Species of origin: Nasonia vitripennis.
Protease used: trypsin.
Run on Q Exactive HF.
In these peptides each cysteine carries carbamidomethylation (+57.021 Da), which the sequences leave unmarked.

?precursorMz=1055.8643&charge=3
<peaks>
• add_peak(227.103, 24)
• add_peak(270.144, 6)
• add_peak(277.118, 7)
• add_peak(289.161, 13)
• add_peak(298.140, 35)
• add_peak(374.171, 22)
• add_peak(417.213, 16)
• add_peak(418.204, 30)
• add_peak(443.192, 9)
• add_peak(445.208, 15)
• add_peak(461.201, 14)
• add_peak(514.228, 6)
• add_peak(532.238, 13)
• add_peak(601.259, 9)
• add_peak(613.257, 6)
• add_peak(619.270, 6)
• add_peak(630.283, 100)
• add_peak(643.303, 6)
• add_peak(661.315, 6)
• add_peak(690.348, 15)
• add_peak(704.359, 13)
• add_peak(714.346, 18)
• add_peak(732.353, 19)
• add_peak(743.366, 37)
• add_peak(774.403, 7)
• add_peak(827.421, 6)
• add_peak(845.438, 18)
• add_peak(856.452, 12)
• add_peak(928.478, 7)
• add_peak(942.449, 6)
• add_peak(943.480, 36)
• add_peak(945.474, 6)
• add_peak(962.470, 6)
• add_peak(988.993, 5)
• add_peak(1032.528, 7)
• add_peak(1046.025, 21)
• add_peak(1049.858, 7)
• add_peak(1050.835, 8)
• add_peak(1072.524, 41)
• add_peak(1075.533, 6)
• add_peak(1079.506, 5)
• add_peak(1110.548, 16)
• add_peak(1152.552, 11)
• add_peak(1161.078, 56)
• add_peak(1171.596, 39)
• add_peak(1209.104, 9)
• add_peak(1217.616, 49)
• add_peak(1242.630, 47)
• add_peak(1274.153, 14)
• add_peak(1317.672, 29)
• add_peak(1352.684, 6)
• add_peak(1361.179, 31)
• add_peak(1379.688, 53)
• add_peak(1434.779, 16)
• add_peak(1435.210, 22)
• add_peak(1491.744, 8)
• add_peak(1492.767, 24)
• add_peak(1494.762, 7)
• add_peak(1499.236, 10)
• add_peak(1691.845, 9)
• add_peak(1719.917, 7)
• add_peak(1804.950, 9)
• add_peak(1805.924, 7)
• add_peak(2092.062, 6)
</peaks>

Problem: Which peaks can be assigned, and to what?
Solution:
289.161  y2 +NR
418.204  y3 +E
630.283  y5 +PD
743.366  y6 +I
856.452  y7 +I
943.480  y8 +S
1072.524  y9 +E
1171.596  y10 +V
1242.630  y11 +A
1379.688  y12 +H
690.348  y12^2
1492.767  y13 +I
1719.917  y15 +NI
988.993  y17^2 +QE
1046.025  y18^2 +N
1110.548  y19^2 +E
1161.078  y20^2 +T
1217.616  y21^2 +L
1274.153  y22^2 +L
1317.672  y23^2 +S
1361.179  y24^2 +S
1499.236  y26^2 +EF
298.140  b3 +APE
445.208  b4 +F
532.238  b5 +S
619.270  b6 +S
732.353  b7 +L
845.438  b8 +L
1075.533  b10 +TE
962.470  b17^2
613.257  y5-17
1152.552  y20-17^2
1209.104  y21-17^2
1352.684  y24-17^2
514.228  b5-18
601.259  b6-18
714.346  b7-18
827.421  b8-18
928.478  b9-18
270.144  a3
417.213  a4
704.359  a7
1049.858  parent-18^3
227.103  internal PE
277.118  internal EF
374.171  internal PEF
461.201  internal PEFS
661.315  internal PEFSSL

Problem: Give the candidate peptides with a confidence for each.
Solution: APEFSSLLTENQENIIHAVESIIPDENR [99%]

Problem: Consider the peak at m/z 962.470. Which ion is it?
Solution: That's b17^2 at m/z 962.470, in other words the first 17 residues (APEFSSLLTENQENIIH), charge 2+.